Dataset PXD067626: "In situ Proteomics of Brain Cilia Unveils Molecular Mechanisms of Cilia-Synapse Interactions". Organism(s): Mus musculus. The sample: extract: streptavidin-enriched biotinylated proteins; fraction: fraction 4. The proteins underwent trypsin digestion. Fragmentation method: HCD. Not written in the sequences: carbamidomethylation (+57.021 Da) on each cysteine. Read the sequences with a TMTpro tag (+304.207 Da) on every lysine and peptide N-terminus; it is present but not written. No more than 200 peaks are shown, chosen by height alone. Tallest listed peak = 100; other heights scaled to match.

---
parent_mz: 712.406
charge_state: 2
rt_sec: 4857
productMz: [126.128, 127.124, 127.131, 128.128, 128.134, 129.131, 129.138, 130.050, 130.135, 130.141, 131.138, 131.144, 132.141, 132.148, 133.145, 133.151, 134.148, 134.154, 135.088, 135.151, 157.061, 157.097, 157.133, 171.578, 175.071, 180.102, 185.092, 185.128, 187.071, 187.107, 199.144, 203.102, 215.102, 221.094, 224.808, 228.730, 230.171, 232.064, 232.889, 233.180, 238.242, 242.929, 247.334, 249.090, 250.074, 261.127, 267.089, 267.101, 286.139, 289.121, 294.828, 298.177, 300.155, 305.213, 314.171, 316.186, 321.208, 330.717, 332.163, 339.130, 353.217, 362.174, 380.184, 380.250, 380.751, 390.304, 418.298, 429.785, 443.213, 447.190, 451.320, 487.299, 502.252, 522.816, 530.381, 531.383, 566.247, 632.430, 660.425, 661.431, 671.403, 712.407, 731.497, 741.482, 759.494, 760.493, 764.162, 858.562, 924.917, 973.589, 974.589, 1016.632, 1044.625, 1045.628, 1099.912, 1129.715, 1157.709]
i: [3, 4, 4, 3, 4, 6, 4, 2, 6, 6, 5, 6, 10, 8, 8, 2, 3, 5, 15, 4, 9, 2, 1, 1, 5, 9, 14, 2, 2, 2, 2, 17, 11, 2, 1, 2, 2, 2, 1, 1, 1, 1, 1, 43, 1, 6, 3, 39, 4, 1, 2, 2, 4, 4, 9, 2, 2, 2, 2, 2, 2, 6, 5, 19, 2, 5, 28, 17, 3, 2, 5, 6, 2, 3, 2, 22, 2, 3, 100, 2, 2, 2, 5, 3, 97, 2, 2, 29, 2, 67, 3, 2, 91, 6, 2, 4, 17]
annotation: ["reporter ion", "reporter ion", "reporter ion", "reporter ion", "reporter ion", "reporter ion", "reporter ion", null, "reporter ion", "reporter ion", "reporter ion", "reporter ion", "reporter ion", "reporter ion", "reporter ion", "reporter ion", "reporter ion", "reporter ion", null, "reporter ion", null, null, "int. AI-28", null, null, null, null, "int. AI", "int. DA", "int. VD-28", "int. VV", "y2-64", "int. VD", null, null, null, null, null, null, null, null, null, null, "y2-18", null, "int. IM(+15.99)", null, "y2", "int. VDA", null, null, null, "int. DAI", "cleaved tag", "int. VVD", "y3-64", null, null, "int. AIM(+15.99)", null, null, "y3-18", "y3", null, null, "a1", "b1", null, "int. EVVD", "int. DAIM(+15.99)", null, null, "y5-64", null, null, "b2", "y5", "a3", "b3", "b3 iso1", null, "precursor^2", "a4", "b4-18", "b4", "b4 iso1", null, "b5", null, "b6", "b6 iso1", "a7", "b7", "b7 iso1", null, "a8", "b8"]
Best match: IIEVVDAIM(+15.99)T
ID confidence: confident
Mods: oxidation on M9
Calculated mass: 1422.7965 Da
Matched intensity: 83%
Cleavages seen: 8 of 9
From protein: ATP-dependent 6-phosphofructokinase, platelet type (Pfkp, Q9WUA3)
Location: 193-202
Species: Mus musculus
Measured neutral mass: 1422.797 Da
Residues the ladder does not order: M9-T10